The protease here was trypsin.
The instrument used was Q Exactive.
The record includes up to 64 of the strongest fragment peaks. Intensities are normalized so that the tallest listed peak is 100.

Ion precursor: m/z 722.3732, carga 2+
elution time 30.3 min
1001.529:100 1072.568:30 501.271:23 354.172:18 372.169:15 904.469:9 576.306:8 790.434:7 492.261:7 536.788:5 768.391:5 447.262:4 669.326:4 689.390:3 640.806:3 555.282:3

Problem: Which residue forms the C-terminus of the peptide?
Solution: Lysine, K.

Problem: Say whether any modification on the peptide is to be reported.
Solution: No, there is none to report.

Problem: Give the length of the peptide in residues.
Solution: The peptide has 13 residues.

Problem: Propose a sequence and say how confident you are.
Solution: EEIAPNTLENVSK
Conf.: very high
Other candidates: none

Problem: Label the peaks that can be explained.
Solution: y4 447.262, y5 576.306, y6 689.390, y7 790.434, y8 904.469, y9 1001.529, y9^2 501.271, y10 1072.568, y10^2 536.788, y9-18^2 492.261, b3-18 354.172, internal-PNTLE 555.282, internal-PNTLEN 669.326

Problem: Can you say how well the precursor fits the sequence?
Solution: +4.5 ppm, based on a calculated m/z of 722.3699.

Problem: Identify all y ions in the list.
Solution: y4, y5, y6, y7, y8, y9 and y10.

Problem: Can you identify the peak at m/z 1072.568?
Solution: m/z 1072.568 = y10; the last 10 residues (APNTLENVSK), charge 1+.

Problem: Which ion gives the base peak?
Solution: The peak at m/z 1001.529 is the ion y9, which here means the last 9 residues (PNTLENVSK), charge 1+.